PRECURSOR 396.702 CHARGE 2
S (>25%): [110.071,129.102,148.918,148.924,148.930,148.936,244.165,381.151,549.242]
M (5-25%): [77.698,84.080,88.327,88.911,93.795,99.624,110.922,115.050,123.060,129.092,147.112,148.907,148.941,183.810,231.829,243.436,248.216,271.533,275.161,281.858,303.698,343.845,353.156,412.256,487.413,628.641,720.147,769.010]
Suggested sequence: GGEHPAPK, probability 99%
Share of listed intensity explained: 43%
Cleavages seen: 5 of 7
Precursor neutral mass: 791.389 Da
Peak labels: 84.080: imm K-NH3 | 110.071: imm H | 115.050: b(2) | 129.102: y(1)-H2O | 147.112: y(1) | 244.165: y(2) | 275.161: y(5)++ | 353.156: a(4) | 381.151: b(4) | 412.256: y(4) | 549.242: b(6)

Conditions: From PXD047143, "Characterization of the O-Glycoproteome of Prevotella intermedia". The biological source of the sample is Prevotella intermedia ATCC 25611 = DSM 20706. The protease used was trypsin. The instrument used was Orbitrap Fusion Lumos.